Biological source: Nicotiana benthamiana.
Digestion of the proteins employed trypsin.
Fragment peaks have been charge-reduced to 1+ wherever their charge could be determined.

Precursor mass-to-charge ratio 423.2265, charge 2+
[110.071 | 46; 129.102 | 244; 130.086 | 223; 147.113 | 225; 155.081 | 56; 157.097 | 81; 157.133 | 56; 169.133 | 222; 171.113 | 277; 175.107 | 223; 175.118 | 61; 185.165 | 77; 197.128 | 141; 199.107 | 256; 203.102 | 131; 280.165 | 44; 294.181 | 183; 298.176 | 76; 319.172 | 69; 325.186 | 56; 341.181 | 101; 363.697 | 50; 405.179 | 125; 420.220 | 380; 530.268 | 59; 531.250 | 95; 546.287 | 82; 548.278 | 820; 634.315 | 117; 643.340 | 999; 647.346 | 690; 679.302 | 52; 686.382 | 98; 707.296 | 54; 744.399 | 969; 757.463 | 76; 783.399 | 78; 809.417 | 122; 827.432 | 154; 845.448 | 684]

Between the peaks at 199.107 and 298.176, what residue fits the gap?
The residue mass of valine (V) is 99.068, which matches the gap of 99.069.

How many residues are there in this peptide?
8 residues long.

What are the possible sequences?
TPVQTSGR
Conf.: 0.99

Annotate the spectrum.
169.133 = internal PV-CO, 171.113 = a2, 175.118 = y1, 197.128 = internal PV, 199.107 = b2, 280.165 = b3-H2O, 298.176 = b3, 319.172 = y3, 325.186 = internal PVQ, 363.697 = y7-H2O^2, 420.220 = y4, 530.268 = y5-H2O, 531.250 = y5-NH3, 548.278 = y5, 647.346 = y6, 744.399 = y7, 845.448 = p

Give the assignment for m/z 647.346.
Assignment for m/z 647.346: y6, i.e. the last 6 residues (VQTSGR), charge 1+.

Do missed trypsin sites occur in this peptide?
No site was missed.

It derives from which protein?
Nuclear pore complex protein NUP35 (LOC104246996, A0A1U7YDM3, Nicotiana sylvestris), residues 90 to 97 (shared; other genes: 3).

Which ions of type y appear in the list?
y1, y3, y4, y5, y6 and y7.